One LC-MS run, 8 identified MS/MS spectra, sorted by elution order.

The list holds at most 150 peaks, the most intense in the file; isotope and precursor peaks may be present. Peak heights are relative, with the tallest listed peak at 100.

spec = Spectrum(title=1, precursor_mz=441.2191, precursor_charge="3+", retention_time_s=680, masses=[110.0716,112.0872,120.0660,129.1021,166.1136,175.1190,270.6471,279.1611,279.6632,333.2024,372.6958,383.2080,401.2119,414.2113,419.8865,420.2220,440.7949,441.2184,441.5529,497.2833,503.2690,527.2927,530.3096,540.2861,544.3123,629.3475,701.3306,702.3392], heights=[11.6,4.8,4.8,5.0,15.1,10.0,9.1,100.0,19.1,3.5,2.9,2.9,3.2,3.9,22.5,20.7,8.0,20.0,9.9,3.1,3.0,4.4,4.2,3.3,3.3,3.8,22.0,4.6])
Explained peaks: y1 (175.1190), y2^2 (166.1136), y4^2 (279.1611), b5 (503.2690), y4-17 (540.2861), y4-17^2 (270.6471), a3 (333.2024), prec-64^3 (419.8865), prec^3 (441.2184), immonium R-17 (112.0872), y4^2+i (279.6632), prec-64^3+i (420.2220), prec^3+i (441.5529)
What it could be: {"RGFAAM(+15.99)DPERR": "fairly confident"}
Calculated mass: 1320.6357 Da
Mass error: -0.2 ppm
Bonds covered: 4 of 10

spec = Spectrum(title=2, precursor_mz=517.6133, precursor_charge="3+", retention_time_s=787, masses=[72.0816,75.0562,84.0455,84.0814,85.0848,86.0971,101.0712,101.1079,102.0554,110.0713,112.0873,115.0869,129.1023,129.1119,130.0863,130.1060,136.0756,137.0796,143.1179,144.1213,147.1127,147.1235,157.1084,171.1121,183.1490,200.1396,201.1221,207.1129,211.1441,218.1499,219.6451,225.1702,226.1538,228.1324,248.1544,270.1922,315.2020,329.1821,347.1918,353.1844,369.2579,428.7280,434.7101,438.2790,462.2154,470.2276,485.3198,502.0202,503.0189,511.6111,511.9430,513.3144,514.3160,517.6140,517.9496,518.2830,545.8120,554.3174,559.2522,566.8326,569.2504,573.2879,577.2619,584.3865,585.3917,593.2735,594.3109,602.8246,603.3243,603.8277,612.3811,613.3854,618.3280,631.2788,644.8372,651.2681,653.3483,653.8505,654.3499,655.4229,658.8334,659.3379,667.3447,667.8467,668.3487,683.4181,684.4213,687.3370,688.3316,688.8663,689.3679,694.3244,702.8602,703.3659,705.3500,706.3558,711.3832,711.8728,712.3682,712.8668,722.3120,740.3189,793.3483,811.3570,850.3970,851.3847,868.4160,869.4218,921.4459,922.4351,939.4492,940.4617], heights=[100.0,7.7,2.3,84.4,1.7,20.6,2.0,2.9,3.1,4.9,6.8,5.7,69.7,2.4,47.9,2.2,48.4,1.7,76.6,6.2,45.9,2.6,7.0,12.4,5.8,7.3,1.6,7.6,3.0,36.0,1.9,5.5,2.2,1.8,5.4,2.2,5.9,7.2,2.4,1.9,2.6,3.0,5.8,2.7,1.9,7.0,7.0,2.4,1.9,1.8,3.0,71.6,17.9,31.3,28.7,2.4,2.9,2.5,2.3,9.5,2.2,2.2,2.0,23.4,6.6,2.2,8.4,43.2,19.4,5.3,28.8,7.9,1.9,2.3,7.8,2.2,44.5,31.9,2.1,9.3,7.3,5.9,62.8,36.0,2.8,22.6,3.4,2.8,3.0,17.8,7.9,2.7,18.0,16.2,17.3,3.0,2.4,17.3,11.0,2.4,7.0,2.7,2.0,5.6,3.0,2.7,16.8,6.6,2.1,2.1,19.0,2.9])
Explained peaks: y1 (147.1127), y2 (218.1499), y3 (347.1918), y4 (462.2154), y6 (705.3500), y7 (868.4160), y7^2 (434.7101), y8 (939.4492), y8^2 (470.2276), b2 (270.1922), b3 (369.2579), b5 (513.3144), b6 (612.3811), b7 (683.4181), b11^2 (602.8246), b12^2 (667.3447), b13^2 (702.8602), y1-18 (129.1023), y1-17 (130.0863), y2-18 (200.1396), y2-17 (201.1221), y3-18 (329.1821), y6-18 (687.3370), y6-17 (688.3316), y7-18 (850.3970), y7-17 (851.3847), y8-18 (921.4459), y8-17 (922.4351), y13-18^2 (688.8663), b4-18 (438.2790), b4-18^2 (219.6451), b5-18^2 (248.1544), b11-17^2 (594.3109), b12-17^2 (658.8334), a1 (129.1119), a5 (485.3198), a6 (584.3865), a7 (655.4229), prec-18^3 (511.6111), prec-17^3 (511.9430), prec^3 (517.6140), internal VA-28 (143.1179), internal VA (171.1121), internal GVA (228.1324), immonium V (72.0816), immonium E-18 (84.0455), immonium K-17 (84.0814), immonium L/I (86.0971), immonium K (101.1079), immonium E (102.0554), immonium R-17 (112.0873), immonium Y (136.0756), immonium K-17+i (85.0848), y1-18+i (130.1060), immonium Y+i (137.0796), internal VA-28+i (144.1213), b5+i (514.3160), prec^3+i (517.9496), prec^3+2i (518.2830), a6+i (585.3917), b11^2+i (603.3243), b11^2+2i (603.8277), b6+i (613.3854), b12-17^2+i (659.3379), b12^2+i (667.8467), b12^2+2i (668.3487), b7+i (684.4213), y13-18^2+i (689.3679), b13^2+i (703.3659), y6+i (706.3558), y7+i (869.4218)
What it could be: {"RIVSGVAYSRDEAK": "confident"}
Calculated mass: 1549.8213 Da
Mass error: -2.1 ppm
Bonds covered: 10 of 13

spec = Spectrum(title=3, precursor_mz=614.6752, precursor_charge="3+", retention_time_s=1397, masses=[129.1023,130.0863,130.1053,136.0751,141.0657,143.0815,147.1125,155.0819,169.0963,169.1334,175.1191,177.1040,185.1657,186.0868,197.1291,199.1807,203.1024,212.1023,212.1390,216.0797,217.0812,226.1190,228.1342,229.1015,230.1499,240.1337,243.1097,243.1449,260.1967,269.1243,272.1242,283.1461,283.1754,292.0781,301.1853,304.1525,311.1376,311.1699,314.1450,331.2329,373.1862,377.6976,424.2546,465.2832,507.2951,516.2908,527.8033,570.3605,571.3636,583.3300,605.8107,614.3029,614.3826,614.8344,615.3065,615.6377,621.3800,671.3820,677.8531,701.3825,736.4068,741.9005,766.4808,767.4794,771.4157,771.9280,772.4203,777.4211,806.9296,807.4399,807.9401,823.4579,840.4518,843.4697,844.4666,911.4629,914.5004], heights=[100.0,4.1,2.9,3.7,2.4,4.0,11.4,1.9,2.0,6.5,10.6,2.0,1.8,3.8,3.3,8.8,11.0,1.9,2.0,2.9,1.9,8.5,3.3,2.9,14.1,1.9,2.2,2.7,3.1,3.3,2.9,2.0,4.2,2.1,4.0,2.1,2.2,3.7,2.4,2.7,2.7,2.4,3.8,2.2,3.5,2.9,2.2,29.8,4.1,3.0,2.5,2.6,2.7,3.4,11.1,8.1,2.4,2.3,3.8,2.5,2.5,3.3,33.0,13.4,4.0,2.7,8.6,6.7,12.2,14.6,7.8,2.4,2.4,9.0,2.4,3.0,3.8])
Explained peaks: y1 (147.1125), y2 (260.1967), y3 (331.2329), y6 (570.3605), y8 (766.4808), y13^2 (671.3820), y15^2 (771.4157), y16^2 (806.9296), b2 (230.1499), b3 (301.1853), y1-18 (129.1023), y1-17 (130.0863), b2-18 (212.1390), b3-18 (283.1754), internal PAA (240.1337), internal AAE (272.1242), internal PAAA (311.1699), internal PAAAL (424.2546), internal PVPAAA (507.2951), y1-18+i (130.1053), y6+i (571.3636), y8+i (767.4794)
What it could be: {"TKAAEADFNKPVPAAALK": "fairly confident"}
Calculated mass: 1841.0047 Da
Mass error: -0.5 ppm
Bonds covered: 8 of 17

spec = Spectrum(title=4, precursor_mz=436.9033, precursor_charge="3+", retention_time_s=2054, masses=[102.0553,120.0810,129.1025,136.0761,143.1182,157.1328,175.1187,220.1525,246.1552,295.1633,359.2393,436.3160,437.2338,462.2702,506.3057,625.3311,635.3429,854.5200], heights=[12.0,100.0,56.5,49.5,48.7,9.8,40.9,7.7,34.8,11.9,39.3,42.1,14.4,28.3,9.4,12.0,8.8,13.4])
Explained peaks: y1 (175.1187), y2 (246.1552), y3 (359.2393), y4 (506.3057), y5 (635.3429), b4 (462.2702), a2 (143.1182), immonium E (102.0553), immonium F (120.0810), immonium Y (136.0761)
What it could be: {"GLKYPDEFIAR": "confident"}
Calculated mass: 1307.6874 Da
Mass error: +0.5 ppm
Bonds covered: 6 of 10

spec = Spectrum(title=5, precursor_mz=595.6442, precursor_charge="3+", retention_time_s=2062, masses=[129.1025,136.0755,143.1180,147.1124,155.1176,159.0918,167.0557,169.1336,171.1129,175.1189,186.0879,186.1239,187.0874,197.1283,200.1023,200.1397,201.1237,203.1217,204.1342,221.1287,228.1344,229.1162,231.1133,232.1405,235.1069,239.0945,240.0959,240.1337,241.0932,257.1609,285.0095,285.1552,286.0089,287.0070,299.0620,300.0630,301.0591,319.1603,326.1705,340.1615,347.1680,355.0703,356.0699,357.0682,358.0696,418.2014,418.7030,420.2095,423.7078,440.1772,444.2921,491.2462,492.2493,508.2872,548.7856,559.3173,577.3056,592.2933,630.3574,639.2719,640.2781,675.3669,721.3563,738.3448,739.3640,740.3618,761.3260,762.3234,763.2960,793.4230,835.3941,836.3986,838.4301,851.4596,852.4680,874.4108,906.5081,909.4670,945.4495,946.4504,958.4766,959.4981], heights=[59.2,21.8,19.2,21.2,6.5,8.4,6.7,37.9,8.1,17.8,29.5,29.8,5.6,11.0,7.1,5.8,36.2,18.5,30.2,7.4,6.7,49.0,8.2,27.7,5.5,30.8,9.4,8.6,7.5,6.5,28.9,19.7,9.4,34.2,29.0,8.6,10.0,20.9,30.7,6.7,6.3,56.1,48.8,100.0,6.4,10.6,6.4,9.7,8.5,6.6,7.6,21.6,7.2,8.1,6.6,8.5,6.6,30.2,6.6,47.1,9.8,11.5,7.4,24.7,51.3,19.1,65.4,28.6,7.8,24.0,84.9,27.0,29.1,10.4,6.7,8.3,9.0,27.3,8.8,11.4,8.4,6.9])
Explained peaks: y1 (175.1189), y2 (232.1405), y3 (347.1680), y5 (639.2719), y6 (738.3448), y7 (835.3941), y7^2 (418.2014), b2 (186.1239), b5^2 (228.1344), b9 (851.4596), b6-18 (508.2872), internal PAA (240.1337), internal PLD (326.1705), immonium Y (136.0755), y7^2+i (418.7030), y5+i (640.2781), y7+i (836.3986), b9+i (852.4680)
What it could be: {"GKTPAAPLDVPVYEDGR": "confident"}
Calculated mass: 1783.9105 Da
Mass error: +0.2 ppm
Bonds covered: 9 of 16
Likely also present: C(+57.02)KGSDVGGIAVFTATDGK (3+, m/z 594.96): y1 (147.1124), y2 (204.1342), y3 (319.1603), y4 (420.2095), y5 (491.2462), y6 (592.2933), y7 (739.3640), b8 (761.3260), y8 (838.4301), b9 (874.4108), y9 (909.4670), b10 (945.4495)

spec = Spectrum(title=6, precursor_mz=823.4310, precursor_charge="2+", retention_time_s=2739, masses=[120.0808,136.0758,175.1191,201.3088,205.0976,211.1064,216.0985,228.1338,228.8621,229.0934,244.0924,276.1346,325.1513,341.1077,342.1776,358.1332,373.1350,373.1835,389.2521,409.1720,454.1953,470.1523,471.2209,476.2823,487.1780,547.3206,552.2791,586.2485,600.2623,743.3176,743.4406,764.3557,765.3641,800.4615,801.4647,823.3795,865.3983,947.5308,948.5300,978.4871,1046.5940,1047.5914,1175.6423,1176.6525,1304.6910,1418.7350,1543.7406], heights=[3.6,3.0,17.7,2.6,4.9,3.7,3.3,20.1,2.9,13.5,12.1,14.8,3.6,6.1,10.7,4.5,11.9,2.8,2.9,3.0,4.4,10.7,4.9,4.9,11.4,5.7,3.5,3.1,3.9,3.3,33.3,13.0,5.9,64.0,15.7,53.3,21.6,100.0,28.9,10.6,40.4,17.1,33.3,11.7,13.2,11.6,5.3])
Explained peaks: y1 (175.1191), y3 (389.2521), y4 (476.2823), y5 (547.3206), y7 (743.4406), y8 (800.4615), y9 (947.5308), y10 (1046.5940), y11 (1175.6423), y12 (1304.6910), y13 (1418.7350), b2 (228.1338), b3 (342.1776), b4 (471.2209), b5 (600.2623), b2-17 (211.1064), b3-17 (325.1513), b4-17 (454.1953), internal FG (205.0976), internal NE-28 (216.0985), internal NN (229.0934), internal NE (244.0924), internal NNE (358.1332), internal NEE (373.1350), internal NNEE (487.1780), immonium F (120.0808), y8+i (801.4647), y9+i (948.5300), y10+i (1047.5914), y11+i (1176.6525)
What it could be: {"INNEEVFGPVASTIR": "confident"}
Calculated mass: 1644.8471 Da
Mass error: +0.2 ppm
Bonds covered: 11 of 14

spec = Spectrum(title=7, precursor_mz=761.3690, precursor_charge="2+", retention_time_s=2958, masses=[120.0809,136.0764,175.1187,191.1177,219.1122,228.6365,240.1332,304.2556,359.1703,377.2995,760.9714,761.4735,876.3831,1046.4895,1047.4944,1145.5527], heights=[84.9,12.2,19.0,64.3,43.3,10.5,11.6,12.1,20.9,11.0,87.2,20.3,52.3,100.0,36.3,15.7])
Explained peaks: y1 (175.1187), y7 (876.3831), y9 (1046.4895), y10 (1145.5527), b2 (219.1122), b4-18 (359.1703), a2 (191.1177), immonium F (120.0809), y9+i (1047.4944)
What it could be: {"AFGTVGLAEEAWDR": "fairly confident"}
Calculated mass: 1520.7260 Da
Mass error: -1.6 ppm
Bonds covered: 5 of 13

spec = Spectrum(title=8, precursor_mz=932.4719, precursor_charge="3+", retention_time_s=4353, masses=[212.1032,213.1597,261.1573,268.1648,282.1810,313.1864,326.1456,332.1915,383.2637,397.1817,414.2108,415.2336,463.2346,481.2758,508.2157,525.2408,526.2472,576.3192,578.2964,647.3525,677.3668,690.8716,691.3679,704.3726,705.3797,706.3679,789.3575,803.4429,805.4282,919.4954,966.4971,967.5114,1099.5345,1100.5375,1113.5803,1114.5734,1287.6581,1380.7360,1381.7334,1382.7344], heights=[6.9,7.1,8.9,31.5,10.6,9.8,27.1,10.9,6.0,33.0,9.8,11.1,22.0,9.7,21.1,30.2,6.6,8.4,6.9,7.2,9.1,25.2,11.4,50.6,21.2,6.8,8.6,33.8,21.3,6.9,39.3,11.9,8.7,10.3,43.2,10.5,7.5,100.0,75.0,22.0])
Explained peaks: y3 (261.1573), y4 (332.1915), y5 (463.2346), y6 (576.3192), y7 (647.3525), y8 (704.3726), y9 (803.4429), y10 (966.4971), y11 (1113.5803), y14 (1380.7360), y14^2 (690.8716), b3 (313.1864), b13 (1287.6581), b5-18 (481.2758), internal PN (212.1032), internal PGL (268.1648), internal PNN (326.1456), internal APNN (397.1817), internal PGLF (415.2336), internal PNNAQ (525.2408), internal PGLFY (578.2964), internal PGLFYV (677.3668), internal PNNAQ+i (526.2472), y14^2+i (691.3679), y8+i (705.3797), y14+i (1381.7334), y14+2i (1382.7344)
What it could be: {"IAQSVFSSAPNNAQPGLFYVGAIMAGGK": "fairly confident"}
Calculated mass: 2794.4112 Da
Mass error: -6.2 ppm
Bonds covered: 12 of 27

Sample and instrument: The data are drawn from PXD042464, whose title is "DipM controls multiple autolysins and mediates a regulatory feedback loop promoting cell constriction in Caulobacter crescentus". Sample organism: Caulobacter vibrioides. Sample conditions: strain: NA1000 derivative; material: cells; extract: anti-FLAG co-immunoprecipitation after formaldehyde crosslinking. The sample was digested using trypsin. MS2 spectra: HCD, acquired on Q Exactive Plus.